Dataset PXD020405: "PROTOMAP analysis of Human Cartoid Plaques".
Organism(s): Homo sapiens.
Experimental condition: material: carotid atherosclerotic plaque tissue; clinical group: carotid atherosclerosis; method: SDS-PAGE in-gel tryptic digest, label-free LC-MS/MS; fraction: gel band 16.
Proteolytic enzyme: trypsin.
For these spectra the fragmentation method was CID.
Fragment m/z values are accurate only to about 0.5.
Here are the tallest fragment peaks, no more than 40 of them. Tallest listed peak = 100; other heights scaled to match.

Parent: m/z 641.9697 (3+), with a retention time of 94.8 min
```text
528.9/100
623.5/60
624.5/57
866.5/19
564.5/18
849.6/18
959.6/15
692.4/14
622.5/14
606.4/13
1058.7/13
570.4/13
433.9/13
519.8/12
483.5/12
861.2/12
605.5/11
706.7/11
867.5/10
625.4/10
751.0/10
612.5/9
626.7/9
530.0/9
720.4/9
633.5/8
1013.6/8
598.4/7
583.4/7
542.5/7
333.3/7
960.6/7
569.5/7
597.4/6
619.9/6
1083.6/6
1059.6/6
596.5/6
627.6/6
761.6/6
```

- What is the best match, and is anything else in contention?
  LLATLC(cam)SAEVC(pam)QC(cam)AEGK
Match probability: 90%

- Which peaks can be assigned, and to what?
  333.3 = y3 | 433.9 = y7 2+ | 483.5 = y8 2+ | 564.5 = y5 | 583.4 = y10 2+ | 626.7 = y11 2+ | 692.4 = y6 | 706.7 = y12 2+ | 849.6 = y15 2+ | 861.2 = b15 2+ | 866.5 = y7 | 867.5 = y7 isotope | 959.6 = b9 | 960.6 = b9 isotope | 1058.7 = b10 | 1059.6 = b10 isotope

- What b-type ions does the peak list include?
  b9, b10 and b15.

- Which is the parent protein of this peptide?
  Complement C4-A (C4A, P0C0L4), residues 1578 to 1594; the same sequence is also encoded elsewhere (other genes: 1).

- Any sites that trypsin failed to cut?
  Count: 0.